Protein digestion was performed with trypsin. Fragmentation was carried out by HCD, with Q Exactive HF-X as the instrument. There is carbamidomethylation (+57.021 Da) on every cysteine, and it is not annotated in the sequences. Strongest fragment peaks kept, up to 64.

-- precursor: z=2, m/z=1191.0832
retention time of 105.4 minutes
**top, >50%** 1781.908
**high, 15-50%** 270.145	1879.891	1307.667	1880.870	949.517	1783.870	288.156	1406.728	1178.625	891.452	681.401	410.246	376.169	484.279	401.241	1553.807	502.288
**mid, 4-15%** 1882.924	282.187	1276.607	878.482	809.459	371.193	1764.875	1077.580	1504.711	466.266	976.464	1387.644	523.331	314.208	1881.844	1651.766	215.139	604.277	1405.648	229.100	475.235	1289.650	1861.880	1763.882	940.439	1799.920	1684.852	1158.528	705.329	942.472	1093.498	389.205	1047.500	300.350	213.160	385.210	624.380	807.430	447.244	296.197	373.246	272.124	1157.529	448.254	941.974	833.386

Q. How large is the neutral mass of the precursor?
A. 2380.152 Da, the result of (m/z minus 1.00728) times 2.

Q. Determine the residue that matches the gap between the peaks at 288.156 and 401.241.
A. Spacing 113.085 -> leucine or isoleucine (L/I), residue mass 113.084.

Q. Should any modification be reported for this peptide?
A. Yes, it has phosphorylation on S14 and a heavy SILAC label on R21.

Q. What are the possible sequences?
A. STVLTPMFVETQAS[Phospho]QGTLQTR[Label:13C(6)]
Estimated confidence: 0.99

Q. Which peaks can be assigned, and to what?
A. y_2 (282.19); y_3 (410.25); y_4 (523.33); y_5 (624.38); y_6 (681.40); y_7 (809.46); y_8 (976.46); y_9 (1047.50); y_11 (1276.61); y_12 (1405.65); y_13 (1504.71); y_14 (1651.77); y_16 (1879.89); y_16^2 (940.44); b_3 (288.16); b_4 (401.24); b_5 (502.29); y_8-98 (878.48); y_9-98 (949.52); y_10-98 (1077.58); y_10-17 (1158.53); y_11-98 (1178.63); y_12-98 (1307.67); y_12-18 (1387.64); y_13-98 (1406.73); y_14-98 (1553.81); y_15-98 (1684.85); y_16-98 (1781.91); y_16-18 (1861.88); y_16-98^2 (891.45); y_17-98^2 (941.97); b_3-18 (270.15); b_5-18 (484.28); a_4 (373.25); internal-VL (213.16); internal-LT (215.14); internal-PM (229.10); internal-TVL-18 (296.20); internal-TVL (314.21); internal-PMF (376.17); internal-PMFVET (705.33); y_17-98^2 iso1 (942.47)

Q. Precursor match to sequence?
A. The error is +3.2 ppm, given a calculated m/z of 1191.0793.

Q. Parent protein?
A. DNA-dependent protein kinase catalytic subunit (PRKDC, P78527), residues 2599 to 2619.

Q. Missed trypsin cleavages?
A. Zero missed sites.

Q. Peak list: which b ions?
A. b3, b4 and b5.